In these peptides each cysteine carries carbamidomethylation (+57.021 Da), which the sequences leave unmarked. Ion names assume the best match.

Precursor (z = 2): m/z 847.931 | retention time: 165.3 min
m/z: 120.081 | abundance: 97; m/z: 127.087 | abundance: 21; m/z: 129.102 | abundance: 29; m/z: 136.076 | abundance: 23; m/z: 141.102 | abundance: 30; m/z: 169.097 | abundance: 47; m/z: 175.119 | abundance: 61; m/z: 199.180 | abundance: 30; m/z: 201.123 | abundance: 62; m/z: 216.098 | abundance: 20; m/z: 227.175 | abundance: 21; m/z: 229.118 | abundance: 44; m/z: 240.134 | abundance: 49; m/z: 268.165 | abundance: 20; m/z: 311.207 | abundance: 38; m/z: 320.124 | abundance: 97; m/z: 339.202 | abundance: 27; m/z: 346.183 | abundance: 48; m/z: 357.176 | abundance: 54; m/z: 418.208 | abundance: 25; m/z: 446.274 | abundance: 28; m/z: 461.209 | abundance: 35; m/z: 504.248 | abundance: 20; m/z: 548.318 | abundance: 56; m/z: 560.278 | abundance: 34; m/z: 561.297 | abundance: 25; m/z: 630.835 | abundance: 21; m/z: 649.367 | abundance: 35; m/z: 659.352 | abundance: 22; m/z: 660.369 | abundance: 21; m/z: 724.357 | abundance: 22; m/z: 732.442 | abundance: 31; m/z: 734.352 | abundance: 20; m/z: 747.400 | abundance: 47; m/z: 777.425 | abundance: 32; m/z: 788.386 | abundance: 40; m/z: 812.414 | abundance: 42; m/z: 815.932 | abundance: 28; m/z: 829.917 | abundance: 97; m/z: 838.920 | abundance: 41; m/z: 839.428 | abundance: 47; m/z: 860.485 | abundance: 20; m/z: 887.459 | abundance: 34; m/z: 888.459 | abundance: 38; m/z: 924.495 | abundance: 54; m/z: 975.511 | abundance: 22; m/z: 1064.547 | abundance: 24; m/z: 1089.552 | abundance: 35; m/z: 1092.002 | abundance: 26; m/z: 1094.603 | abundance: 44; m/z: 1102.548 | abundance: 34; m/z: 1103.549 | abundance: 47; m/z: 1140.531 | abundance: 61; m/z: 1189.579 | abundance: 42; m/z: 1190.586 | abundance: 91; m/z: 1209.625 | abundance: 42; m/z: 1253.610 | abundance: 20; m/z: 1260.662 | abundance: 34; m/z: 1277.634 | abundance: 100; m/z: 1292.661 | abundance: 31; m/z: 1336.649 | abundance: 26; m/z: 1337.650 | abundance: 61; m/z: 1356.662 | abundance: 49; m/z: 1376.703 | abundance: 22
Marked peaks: 120.081 -> immonium F, 136.076 -> immonium Y, 141.102 -> a2, 169.097 -> b2, 175.119 -> y1, 240.134 -> b3, 268.165 -> internal-PAV, 311.207 -> a4, 339.202 -> b4, 548.318 -> y4, 649.367 -> y5, 777.425 -> y6, 812.414 -> y14(2+), 815.932 -> parent-CH4SO(2+), 838.920 -> parent-H2O(2+), 839.428 -> parent-H2O(2+) M+1, 924.495 -> y7, 1094.603 -> y9, 1209.625 -> y10, 1292.661 -> y11-CH4SO, 1356.662 -> y11
Assignment: APAVM[+15.9949]DGLFQTPIYR
Match probability: 99%
Other contenders: none in contention
Modified residues: oxidation on M5 | Formula: C77H119N19O22S | Bond coverage: 11 of 14 | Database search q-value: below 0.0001 | Observed mass: 1693.847 Da
Apparently also in the isolation window: DLQFSSQVEVVDGNR [z=2] - 229.118 -> b2, 346.183 -> y3, 357.176 -> b3, 461.209 -> y4, 504.248 -> b4, 560.278 -> y5, 788.386 -> y7, 887.459 -> y8, 1102.548 -> y10, 1189.579 -> y11, 1336.649 -> y12

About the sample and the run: Sample details: organism: Synechococcus; treatment: uninfected. Proteins were digested with trypsin. Instrument used: Q Exactive. Fragmentation used: HCD.